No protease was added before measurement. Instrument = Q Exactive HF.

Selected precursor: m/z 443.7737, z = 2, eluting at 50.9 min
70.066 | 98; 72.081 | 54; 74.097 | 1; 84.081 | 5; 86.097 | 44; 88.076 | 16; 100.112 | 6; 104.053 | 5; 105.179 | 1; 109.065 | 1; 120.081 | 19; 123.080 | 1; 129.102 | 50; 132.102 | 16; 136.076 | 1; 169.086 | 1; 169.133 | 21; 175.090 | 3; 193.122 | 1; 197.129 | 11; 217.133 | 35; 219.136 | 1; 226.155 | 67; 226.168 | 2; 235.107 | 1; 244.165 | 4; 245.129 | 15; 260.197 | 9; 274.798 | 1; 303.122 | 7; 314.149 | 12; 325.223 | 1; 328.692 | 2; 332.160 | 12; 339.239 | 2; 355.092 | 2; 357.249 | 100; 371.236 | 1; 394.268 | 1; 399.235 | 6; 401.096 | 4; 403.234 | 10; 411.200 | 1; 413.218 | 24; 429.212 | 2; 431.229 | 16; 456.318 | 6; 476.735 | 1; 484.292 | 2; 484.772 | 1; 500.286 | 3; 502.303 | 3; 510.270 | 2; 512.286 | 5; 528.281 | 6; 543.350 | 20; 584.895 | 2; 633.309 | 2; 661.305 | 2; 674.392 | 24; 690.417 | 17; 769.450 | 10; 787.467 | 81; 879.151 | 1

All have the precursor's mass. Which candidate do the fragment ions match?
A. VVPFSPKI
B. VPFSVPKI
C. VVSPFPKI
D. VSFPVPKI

Answer: B

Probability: 0.99
Peak assignments:
  132.102 y1
  260.197 y2
  357.249 y3
  456.318 y4
  543.350 y5
  690.417 y6
  787.467 y7
  197.129 b2
  431.229 b4
  339.239 y3-H2O
  413.218 b4-H2O
  512.286 b5-H2O
  169.133 a2
  403.234 a4
  217.133 int. PF-CO
  226.155 int. PK
  235.107 int. FS
  245.129 int. PF
  314.149 int. PFS-H2O
  325.223 int. VPK
  332.160 int. PFS
  528.281 int. PFSVP
  70.066 Imm-P
  72.081 Imm-V
  84.081 Imm-K-NH3
  86.097 Imm-L/I
  120.081 Imm-F